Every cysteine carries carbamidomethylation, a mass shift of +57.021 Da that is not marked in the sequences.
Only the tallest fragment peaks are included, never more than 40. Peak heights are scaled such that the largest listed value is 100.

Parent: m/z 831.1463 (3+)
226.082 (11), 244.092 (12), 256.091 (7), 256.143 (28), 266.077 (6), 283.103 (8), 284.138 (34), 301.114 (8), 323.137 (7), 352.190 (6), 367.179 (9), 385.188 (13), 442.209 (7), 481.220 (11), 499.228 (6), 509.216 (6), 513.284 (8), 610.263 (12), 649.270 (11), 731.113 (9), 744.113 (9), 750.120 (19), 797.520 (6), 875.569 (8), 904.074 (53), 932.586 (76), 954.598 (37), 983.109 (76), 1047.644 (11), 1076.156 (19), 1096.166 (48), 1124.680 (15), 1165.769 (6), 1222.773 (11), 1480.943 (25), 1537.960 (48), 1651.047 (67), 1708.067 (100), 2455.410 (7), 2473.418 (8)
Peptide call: not identified

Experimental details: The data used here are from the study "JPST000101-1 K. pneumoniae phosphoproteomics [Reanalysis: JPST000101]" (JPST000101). Source organism: Klebsiella pneumoniae. Bacterial proteins digested, phosphopeptides enriched, analysed by LC-MS/MS on a TripleTOF 5600. Sample details: extract: phosphopeptide enrichment. Protease: trypsin. Note that the instrument was TripleTOF 5600.